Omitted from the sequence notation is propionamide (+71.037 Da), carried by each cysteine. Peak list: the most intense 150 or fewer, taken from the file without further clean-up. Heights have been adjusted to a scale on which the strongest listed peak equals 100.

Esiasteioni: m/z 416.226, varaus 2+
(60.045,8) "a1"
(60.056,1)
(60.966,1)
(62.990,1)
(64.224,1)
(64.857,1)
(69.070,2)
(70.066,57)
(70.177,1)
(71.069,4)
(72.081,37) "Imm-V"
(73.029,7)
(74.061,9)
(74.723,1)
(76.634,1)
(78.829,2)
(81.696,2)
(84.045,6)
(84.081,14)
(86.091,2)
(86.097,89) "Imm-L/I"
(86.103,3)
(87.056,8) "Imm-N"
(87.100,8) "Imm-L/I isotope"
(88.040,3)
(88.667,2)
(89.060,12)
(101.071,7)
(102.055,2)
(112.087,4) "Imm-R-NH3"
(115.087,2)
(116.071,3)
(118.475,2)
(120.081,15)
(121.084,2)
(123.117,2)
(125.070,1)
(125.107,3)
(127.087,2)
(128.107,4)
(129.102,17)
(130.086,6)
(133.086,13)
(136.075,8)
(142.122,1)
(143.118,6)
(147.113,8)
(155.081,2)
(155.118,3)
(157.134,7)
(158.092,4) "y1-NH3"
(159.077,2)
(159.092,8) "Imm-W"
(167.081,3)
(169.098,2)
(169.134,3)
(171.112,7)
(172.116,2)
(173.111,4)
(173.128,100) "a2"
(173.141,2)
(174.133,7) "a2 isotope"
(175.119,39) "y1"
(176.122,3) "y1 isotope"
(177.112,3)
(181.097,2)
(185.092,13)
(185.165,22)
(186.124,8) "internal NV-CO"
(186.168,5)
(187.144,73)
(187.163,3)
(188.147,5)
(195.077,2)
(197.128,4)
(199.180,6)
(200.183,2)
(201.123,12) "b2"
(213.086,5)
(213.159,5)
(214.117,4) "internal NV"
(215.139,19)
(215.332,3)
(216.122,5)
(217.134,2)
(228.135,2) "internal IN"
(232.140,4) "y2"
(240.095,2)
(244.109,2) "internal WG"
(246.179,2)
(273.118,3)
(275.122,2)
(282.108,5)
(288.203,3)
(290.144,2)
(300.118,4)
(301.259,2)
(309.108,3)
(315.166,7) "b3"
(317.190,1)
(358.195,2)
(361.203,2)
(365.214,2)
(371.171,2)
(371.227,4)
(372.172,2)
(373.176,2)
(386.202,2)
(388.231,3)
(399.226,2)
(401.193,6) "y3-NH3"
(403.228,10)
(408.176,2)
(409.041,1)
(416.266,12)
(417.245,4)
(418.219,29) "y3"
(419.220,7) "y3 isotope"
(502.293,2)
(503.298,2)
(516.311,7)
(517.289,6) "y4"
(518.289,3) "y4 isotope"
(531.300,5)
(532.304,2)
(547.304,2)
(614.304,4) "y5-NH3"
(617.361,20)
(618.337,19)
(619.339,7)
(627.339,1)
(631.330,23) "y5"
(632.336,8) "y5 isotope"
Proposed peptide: SINVWGR
ID confidence: 98%
Modified residues: none
Calculated monoisotopic mass: 830.4399 Da
Backbone bonds with an ion: 5 of 6
Precursor neutral mass: 830.437 Da
Order not shown by the fragments: S1-I2

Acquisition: Conditions of this sample: method: Q Exactive HF. Peptides were generated by digestion with trypsin. The technique used to fragment the peptides was HCD.